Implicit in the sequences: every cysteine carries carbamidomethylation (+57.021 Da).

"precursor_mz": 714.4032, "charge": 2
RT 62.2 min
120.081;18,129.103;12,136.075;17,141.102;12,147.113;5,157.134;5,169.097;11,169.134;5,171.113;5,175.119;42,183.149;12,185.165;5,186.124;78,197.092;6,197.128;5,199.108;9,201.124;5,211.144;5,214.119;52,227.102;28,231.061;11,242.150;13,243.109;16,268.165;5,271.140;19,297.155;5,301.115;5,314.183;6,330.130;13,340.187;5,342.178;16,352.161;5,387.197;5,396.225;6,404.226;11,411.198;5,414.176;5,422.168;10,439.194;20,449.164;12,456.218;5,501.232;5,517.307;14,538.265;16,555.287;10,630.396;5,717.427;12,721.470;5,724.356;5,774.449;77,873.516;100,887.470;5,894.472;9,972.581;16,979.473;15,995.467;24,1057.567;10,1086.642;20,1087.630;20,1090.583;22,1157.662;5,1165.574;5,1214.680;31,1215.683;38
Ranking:
  NVGANVVGSLLQTR (near certain, 99%)
Modified residues: none | Calculated mass: 1426.7892 Da | Precursor error: +1.8 ppm | Explained intensity: 66% | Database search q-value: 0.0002 | Protein's organism: Mycobacterium tuberculosis | Observed mass: 1426.792 Da
Peak labels:
y1 175.119
y3 404.226
y4 517.307
y5 630.396
y6 717.427
y7 774.449
y8 873.516
y9 972.581
y10 1086.642
y11 1157.662
y12 1214.680
b2 214.119
b3 271.140
b4 342.178
b5 456.218
b6 555.287
y3-NH3 387.197
b2-NH3 197.092
b5-NH3 439.194
b6-NH3 538.265
b10-NH3 894.472
a2 186.124
a4 314.183
int SL 201.124
int LQ 242.150
int GAN 243.109
y10 iso1 1087.630
y12 iso1 1215.683

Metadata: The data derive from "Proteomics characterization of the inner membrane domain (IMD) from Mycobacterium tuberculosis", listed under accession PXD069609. Organism of origin: Mycobacterium tuberculosis TBR27. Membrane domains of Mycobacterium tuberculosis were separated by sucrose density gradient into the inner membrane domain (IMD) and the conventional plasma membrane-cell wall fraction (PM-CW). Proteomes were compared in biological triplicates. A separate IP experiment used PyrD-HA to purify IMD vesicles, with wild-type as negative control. Recorded for this sample: material: inner membrane domain fraction; medium: Middlebrook 7H9 with OADC. For digestion, trypsin was used. Tandem mass spectra were obtained on Q Exactive.